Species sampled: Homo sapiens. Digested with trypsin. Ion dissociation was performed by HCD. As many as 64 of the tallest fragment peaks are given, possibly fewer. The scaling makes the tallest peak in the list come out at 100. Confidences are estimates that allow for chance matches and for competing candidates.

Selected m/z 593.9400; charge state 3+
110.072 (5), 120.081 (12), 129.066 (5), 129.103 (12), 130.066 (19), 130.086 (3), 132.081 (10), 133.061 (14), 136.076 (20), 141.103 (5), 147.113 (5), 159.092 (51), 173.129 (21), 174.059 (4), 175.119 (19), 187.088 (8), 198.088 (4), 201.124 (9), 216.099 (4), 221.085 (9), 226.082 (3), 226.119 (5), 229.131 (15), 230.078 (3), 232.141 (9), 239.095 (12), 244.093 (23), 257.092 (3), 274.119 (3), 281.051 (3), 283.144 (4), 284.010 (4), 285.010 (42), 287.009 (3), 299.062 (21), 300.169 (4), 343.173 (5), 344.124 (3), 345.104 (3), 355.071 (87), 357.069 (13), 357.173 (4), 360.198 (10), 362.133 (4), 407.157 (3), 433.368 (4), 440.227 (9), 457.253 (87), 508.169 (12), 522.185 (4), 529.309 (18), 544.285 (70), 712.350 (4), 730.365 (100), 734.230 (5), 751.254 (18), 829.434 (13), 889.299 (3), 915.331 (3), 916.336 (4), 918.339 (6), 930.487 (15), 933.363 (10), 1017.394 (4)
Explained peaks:
- y1, 175.12
- y2, 232.14
- y3, 360.20
- y4, 457.25
- y4^2, 229.13
- y5, 544.29
- y6, 730.37
- y7, 829.43
- y8, 930.49
- b2, 244.09
- b3, 407.16
- b4, 522.19
- b6, 751.25
- y3-NH3, 343.17
- y4-NH3, 440.23
- y6-H2O, 712.35
- y6-NH3^2, 357.17
- b2-H2O, 226.08
- b6-NH3, 734.23
- b8-H2O, 933.36
- a2, 216.10
- internal VT-CO, 173.13
- internal VT, 201.12
- internal PQ, 226.12
- internal DN, 230.08
- internal WS, 274.12
- internal DND, 345.10
- internal YDND, 508.17
- immonium Y, 136.08
- immonium W, 159.09
Proposed peptide: N(+0.98)QYDNDVTVWSPQGR
Estimated probability: 60%
Other candidates: NQ(+0.98)YDNDVTVWSPQGR (confidence 30%)
The doubt is over which residue is modified.
Species: Homo sapiens | Precursor neutral mass: 1778.798 Da